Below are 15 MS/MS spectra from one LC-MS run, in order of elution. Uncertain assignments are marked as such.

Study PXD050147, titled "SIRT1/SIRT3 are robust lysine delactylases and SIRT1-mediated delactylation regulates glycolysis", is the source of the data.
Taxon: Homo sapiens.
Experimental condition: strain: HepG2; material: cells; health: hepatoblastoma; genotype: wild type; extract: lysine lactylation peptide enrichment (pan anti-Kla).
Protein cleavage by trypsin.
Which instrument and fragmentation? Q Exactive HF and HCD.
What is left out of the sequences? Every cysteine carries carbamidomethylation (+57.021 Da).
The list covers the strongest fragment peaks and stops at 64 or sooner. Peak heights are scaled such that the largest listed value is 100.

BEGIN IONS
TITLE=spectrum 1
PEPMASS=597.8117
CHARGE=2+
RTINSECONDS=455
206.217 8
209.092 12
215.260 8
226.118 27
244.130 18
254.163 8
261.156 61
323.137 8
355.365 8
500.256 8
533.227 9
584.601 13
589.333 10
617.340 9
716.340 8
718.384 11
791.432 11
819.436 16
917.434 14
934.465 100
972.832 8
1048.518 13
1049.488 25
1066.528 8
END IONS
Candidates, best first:
  RPK(lac)YTTDNK (confidence 90%)
Bonds covered: 6 of 8
Order taken from the database: R1-P2, K3-Y4
Fragment matches:
y2-NH3: 244.130
b2: 254.163
y2: 261.156
b4: 617.340
b5: 718.384
b6: 819.436
b7-NH3: 917.434
b7: 934.465
b8: 1048.518

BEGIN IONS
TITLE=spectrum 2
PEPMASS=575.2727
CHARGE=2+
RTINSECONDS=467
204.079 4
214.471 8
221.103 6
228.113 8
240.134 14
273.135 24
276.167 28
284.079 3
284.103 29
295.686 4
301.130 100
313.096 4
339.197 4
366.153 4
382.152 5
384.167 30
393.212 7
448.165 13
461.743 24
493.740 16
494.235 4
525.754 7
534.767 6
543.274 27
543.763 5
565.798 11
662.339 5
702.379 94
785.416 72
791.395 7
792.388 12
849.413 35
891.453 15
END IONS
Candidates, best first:
  YHM(ox)PK(lac)ETR (confidence 85%)
Bonds covered: 4 of 7
Order taken from the database: P4-E6, T7-R8
Fragment matches:
a2: 273.135
y2: 276.167
b2: 301.130
int HM(ox)P: 382.152
b3-CH4SO: 384.167
b3: 448.165
y7-CH4SO++: 461.743
y7++: 493.740
prec-CH4SO++: 543.274
y5: 702.379
y6-CH4SO: 785.416
y6: 849.413

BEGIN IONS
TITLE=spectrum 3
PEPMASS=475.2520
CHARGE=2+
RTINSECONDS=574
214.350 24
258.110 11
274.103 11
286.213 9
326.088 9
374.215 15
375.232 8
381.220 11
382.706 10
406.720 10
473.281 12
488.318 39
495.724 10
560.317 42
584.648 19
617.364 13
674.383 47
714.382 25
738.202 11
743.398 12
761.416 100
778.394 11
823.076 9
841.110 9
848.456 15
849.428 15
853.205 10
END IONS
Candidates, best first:
  TSSGEIK(lac)R (confidence 90%)
Bonds covered: 6 of 7
Order taken from the database: K7-R8
Fragment matches:
b3-H2O: 258.110
int SGE: 274.103
y2: 375.232
y3: 488.318
y4: 617.364
y5: 674.383
y6-H2O: 743.398
y6: 761.416
y7: 848.456

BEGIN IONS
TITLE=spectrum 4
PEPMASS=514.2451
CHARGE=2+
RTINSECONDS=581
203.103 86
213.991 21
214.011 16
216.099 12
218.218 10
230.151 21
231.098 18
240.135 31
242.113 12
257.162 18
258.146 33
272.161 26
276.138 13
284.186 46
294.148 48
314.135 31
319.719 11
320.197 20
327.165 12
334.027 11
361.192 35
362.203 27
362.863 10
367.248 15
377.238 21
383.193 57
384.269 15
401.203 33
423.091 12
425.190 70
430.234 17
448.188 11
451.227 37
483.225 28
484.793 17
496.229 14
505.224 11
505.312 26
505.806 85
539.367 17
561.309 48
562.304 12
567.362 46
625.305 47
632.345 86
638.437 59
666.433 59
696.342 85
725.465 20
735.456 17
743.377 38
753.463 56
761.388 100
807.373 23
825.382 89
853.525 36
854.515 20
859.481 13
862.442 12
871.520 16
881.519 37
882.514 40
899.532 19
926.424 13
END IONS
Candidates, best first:
  TTEAK(lac)MM(ox)K (confidence 70%)
Fragment matches:
b2: 203.103
y2-CH4SO: 230.151
y2-H2O: 276.138
y2: 294.148
b3-H2O: 314.135
y3-CH4SO: 361.192
int EAK(lac)-H2O: 383.193
int EAK(lac): 401.203
y3: 425.190
y4-CH4SO: 561.309
y4: 625.305
y5-CH4SO: 632.345
y5: 696.342
y6-CH4SO: 761.388
y6-H2O: 807.373
y6: 825.382
y7: 926.424

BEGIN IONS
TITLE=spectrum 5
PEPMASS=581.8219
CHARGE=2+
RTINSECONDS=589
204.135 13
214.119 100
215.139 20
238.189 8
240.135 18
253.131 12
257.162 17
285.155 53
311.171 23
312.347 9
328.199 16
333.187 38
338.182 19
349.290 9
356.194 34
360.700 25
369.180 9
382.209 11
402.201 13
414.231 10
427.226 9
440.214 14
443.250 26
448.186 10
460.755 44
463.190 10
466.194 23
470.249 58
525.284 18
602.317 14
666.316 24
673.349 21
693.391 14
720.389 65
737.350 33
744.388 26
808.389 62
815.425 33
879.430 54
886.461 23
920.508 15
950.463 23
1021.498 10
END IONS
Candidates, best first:
  LEK(lac)HLHSAR (confidence 90%)
Bonds covered: 5 of 8
Order taken from the database: H4-L5, S7-R9
Fragment matches:
a2: 215.139
y3: 333.187
int LHS: 338.182
y6++: 360.700
b3: 443.250
y7++: 460.755
y4: 470.249
y8++: 525.284
b5: 693.391
y6: 720.389
y7: 920.508

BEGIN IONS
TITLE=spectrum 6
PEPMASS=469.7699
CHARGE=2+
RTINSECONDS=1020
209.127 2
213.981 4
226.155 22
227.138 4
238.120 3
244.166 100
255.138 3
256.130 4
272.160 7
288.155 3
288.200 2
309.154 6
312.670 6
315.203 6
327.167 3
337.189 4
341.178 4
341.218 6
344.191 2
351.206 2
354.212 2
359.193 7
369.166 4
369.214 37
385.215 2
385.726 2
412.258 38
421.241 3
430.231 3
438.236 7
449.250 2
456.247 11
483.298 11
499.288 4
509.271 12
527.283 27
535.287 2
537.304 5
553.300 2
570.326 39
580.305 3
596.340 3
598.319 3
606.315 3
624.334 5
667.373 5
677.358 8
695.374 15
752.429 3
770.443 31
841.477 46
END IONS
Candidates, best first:
  PAK(lac)SAPAPK (confidence 90%)
Bonds covered: 7 of 8
Order taken from the database: P8-K9
Fragment matches:
y2-H2O: 226.155
y2-NH3: 227.138
int SAP-H2O: 238.120
y2: 244.166
b5-H2O++: 255.138
int SAP: 256.130
int AK(lac): 272.160
int K(lac)S: 288.155
b6++: 312.670
y3: 315.203
int SAPA: 327.167
int APAP: 337.189
a3: 341.218
b3-H2O: 351.206
int AK(lac)S: 359.193
b3: 369.214
y7++: 385.726
y4: 412.258
y8++: 421.241
int AK(lac)SA: 430.231
b4-H2O: 438.236
b4: 456.247
y5: 483.298
a5: 499.288
b5-H2O: 509.271
b5: 527.283
y6-NH3: 553.300
y6: 570.326
a6: 596.340
b6: 624.334
b7-H2O: 677.358
b7: 695.374
y7-H2O: 752.429
y7: 770.443
y8: 841.477

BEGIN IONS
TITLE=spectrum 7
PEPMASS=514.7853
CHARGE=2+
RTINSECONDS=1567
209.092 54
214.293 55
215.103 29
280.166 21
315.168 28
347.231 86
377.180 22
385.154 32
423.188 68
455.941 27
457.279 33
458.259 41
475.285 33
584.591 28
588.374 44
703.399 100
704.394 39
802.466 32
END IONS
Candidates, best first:
  EPVDLQK(lac)K (confidence 70%)
  EPVDLQKK(lac) (confidence 20%)
Fragment matches, taking the likeliest candidate:
b2-H2O: 209.092
int VD: 215.103
y2: 347.231
b4-H2O: 423.188
y3-H2O: 457.279
y3-NH3: 458.259
y3: 475.285
y4: 588.374
y5: 703.399
y6: 802.466

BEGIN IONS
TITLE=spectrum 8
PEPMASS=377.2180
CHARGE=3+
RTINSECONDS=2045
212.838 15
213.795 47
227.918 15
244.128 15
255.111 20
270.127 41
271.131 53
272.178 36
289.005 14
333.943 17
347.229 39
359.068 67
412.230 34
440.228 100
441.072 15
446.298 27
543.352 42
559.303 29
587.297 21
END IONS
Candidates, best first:
  DRPAFPVK(lac)K (confidence 80%)
  DRPAFPVKK(lac) (confidence 10%)
Fragment matches, taking the likeliest candidate:
b2-NH3: 255.111
y4++: 272.178
y2: 347.229
a4: 412.230
b4: 440.228
y3: 446.298
y4: 543.352
a5: 559.303
b5: 587.297

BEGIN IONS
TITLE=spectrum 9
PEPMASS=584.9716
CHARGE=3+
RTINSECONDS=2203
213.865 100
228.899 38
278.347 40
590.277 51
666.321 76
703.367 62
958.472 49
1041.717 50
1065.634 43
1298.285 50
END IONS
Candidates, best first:
  AHQK(lac)ELAAQLNEEAK at M+1 (confidence 40%)
Fragment matches:
y5: 590.277
b5: 666.321
y6: 703.367

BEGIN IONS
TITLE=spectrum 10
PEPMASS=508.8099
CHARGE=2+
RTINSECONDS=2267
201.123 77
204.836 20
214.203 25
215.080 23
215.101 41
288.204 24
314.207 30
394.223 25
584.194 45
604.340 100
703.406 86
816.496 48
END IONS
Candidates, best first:
  SLLVQTK(lac)R (confidence 40%)
Fragment matches:
b2: 201.123
b3: 314.207
y4: 604.340
y5: 703.406
y6: 816.496

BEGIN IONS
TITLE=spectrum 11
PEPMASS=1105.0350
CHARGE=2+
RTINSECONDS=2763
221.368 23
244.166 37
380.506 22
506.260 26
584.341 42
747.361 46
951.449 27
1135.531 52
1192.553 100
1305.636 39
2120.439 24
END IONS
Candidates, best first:
  K(lac)ASGSGGGSAALGPSGFGPSGGSGTK at M+1 (confidence 40%)
Fragment matches:
a2: 244.166
y6: 506.260
y9: 747.361
y11: 951.449
y13: 1135.531
y14: 1192.553
y15: 1305.636

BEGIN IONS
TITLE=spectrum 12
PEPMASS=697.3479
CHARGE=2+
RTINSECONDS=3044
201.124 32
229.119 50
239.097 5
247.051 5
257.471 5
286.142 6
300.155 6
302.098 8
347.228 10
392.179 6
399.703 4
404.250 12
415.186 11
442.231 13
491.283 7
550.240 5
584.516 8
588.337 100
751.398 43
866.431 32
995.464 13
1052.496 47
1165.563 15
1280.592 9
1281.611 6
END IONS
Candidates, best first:
  LDLGEDYPSGK(lac)K (confidence 90%)
Bonds covered: 10 of 11
Order taken from the database: K11-K12
Fragment matches:
a2: 201.124
b2: 229.119
int DLG: 286.142
int LGE: 300.155
int GED: 302.098
y2: 347.228
y3: 404.250
int PSGK(lac): 442.231
y4: 491.283
y5: 588.337
y6: 751.398
y7: 866.431
y8: 995.464
y9: 1052.496
y10: 1165.563
y11: 1280.592

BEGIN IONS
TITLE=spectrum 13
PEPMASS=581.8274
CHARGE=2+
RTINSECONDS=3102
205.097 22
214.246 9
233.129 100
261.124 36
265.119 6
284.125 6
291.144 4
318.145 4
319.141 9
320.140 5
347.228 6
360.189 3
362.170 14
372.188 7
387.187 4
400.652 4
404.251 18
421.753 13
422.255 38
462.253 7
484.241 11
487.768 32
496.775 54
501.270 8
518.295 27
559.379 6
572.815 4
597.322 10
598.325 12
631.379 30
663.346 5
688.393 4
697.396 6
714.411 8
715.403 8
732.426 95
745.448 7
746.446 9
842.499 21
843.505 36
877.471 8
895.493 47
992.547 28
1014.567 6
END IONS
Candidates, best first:
  GIPYTLNGK(lac)K (confidence 85%)
Bonds covered: 7 of 9
Order taken from the database: G1-I2, K9-K10
Fragment matches:
int PY-CO: 233.129
int PY: 261.124
int YT: 265.119
y2: 347.228
int PYT: 362.170
int NGK(lac): 372.188
y3: 404.251
y8-H2O++: 487.768
y8++: 496.775
y4-NH3: 501.270
y4: 518.295
y5: 631.379
y6-H2O: 714.411
y6-NH3: 715.403
y6: 732.426
y7: 895.493
y8: 992.547

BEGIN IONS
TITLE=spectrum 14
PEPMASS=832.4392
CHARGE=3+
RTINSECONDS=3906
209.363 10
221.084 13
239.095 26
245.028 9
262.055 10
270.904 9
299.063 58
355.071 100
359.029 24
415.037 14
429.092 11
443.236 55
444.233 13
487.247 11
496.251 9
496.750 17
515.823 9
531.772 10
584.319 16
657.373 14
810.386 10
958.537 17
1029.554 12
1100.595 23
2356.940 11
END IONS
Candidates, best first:
  AALAHSEEVTASQVAATK(lac)TLPNGR at M+1 (confidence 40%)
Fragment matches:
y4: 443.236
b10-H2O++: 496.251
b10-H2O++ 13C: 496.750
b11-H2O++: 531.772
y6: 657.373
y8: 958.537
y9: 1029.554
y10: 1100.595

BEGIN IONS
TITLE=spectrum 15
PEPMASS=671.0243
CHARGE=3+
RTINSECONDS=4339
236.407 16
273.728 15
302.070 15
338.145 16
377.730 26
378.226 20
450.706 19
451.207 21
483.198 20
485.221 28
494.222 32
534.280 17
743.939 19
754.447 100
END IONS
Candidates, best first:
  K(lac)GVHCVM(ox)SLGVPGPATLAK at M+1 (confidence 40%)
Fragment matches:
y8++: 377.730
b7++: 450.706
b7++ 13C: 451.207
b8-H2O++: 485.221
b8++: 494.222
y8: 754.447